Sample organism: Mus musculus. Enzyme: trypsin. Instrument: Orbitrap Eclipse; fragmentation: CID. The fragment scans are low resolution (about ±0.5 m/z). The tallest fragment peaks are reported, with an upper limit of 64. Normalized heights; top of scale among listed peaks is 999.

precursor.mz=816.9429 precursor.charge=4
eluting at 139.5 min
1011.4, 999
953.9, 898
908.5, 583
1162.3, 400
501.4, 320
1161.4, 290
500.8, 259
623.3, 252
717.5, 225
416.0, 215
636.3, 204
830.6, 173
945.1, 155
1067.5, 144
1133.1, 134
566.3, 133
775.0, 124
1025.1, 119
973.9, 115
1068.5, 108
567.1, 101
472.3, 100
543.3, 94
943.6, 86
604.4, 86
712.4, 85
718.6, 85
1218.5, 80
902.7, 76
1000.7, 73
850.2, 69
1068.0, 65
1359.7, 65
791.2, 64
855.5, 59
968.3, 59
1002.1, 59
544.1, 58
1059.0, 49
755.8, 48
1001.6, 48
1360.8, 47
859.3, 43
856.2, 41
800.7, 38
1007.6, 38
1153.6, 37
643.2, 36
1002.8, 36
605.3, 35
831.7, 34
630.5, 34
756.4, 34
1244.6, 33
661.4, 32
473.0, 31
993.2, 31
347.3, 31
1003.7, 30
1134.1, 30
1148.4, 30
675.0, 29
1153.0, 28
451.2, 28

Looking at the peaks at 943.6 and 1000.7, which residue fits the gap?
Subtraction gives 57.1, which matches the residue mass of glycine (G) (57.0).

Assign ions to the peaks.
347.3 (y3); 543.3 (y5); 1148.4 (y10); 855.5 (y12²⁺); 953.9 (y14²⁺); 636.3 (y14³⁺); 1011.4 (y15²⁺); 1067.5 (y16²⁺); 712.4 (y16³⁺); 1133.1 (y17²⁺); 1161.4 (y18²⁺); 775.0 (y18³⁺); 1218.5 (y19²⁺); 604.4 (b3); 717.5 (b4); 830.6 (b5); 416.0 (b5²⁺); 943.6 (b6); 1000.7 (b7); 500.8 (b7²⁺); 1359.7 (b10); 1002.1 (y15-H2O²⁺); 605.3 (b3 M+1); 718.6 (b4 M+1); 831.7 (b5 M+1); 1001.6 (b7 M+1); 1360.8 (b10 M+1)

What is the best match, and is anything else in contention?
[TMTpro]-DLAILLGMLDPVEK[TMTpro]DDNNM[Oxidation]PVTAR
ID confidence: 99%
Other possibilities: none close

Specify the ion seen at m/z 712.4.
At m/z 712.4 the ion is y16³⁺, which denotes the last 16 residues (LDPVEKDDNNMPVTAR), charge 3+.

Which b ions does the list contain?
b3, b4, b5, b6, b7 and b10.